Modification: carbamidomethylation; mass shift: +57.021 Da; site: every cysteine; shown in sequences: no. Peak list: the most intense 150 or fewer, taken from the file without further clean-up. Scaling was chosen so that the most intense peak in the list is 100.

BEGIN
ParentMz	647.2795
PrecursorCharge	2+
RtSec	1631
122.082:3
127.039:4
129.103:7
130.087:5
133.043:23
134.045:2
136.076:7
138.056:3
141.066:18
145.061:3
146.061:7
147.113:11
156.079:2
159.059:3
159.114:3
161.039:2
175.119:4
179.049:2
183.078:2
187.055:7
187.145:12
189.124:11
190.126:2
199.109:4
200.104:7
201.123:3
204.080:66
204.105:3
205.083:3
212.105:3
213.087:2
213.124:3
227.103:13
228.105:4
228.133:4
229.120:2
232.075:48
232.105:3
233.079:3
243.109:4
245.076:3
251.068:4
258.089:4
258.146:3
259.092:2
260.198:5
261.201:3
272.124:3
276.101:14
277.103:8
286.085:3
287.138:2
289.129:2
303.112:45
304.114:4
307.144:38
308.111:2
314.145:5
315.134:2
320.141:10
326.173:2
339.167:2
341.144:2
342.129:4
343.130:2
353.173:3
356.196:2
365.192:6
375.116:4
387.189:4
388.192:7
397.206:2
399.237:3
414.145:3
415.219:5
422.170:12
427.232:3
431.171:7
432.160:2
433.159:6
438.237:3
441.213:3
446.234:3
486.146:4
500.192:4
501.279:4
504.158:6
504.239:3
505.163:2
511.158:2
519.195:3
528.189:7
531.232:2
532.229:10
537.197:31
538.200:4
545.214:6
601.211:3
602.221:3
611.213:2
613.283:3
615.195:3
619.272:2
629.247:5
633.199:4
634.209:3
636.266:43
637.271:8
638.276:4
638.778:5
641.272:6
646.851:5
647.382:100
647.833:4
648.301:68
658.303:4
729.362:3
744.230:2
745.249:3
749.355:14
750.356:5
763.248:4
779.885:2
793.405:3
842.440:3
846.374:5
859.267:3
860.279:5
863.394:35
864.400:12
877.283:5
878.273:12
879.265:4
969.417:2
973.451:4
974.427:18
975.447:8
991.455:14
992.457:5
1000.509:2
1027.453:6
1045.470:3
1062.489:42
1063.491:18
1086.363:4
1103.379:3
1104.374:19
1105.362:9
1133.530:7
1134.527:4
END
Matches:
1. CAAQNIVDDCK, 99%
Mods: only the fixed ones | Calculated monoisotopic mass: 1292.5489 Da | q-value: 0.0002 | Protein: DNA, SC012 (AO090012000922, Q2UBP2) | Protein's organism: Aspergillus oryzae | Order not shown by the fragments: none
Annotated peaks: 129.103 -> y1-18; 130.087 -> y1-17; 133.043 -> a1; 134.045 -> a1 13C; 147.113 -> y1; 200.104 -> int. AQ; 204.080 -> a2; 205.083 -> a2 13C; 228.133 -> int. NI; 232.075 -> b2; 233.079 -> b2 13C; 243.109 -> int. QN; 303.112 -> b3; 304.114 -> b3 13C; 307.144 -> y2; 314.145 -> int. AQN; 356.196 -> int. QNI; 414.145 -> b4-17; 422.170 -> y3; 427.232 -> int. AQNI; 431.171 -> b4; 528.189 -> b5-17; 537.197 -> y4; 538.200 -> y4 13C; 545.214 -> b5; 636.266 -> y5; 637.271 -> y5 13C; 638.276 -> y5 13C2; 641.272 -> b6-17; 658.303 -> b6; 749.355 -> y6; 750.356 -> y6 13C; 846.374 -> y7-17; 863.394 -> y7; 864.400 -> y7 13C; 969.417 -> b9-18; 974.427 -> y8-17; 991.455 -> y8; 992.457 -> y8 13C; 1045.470 -> y9-17; 1062.489 -> y9; 1063.491 -> y9 13C; 1133.530 -> y10; 1134.527 -> y10 13C

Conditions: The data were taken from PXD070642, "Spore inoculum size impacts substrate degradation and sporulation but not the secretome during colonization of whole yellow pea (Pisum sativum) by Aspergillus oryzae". Organisms in this study: Lathyrus oleraceus and Aspergillus oryzae RIB40. Experimental condition: material: aqueous extract of colonized pea; time: 7 days; medium: whole yellow pea (solid-state fermentation). Cleaved with trypsin. Acquisition instrument: Orbitrap Exploris 480.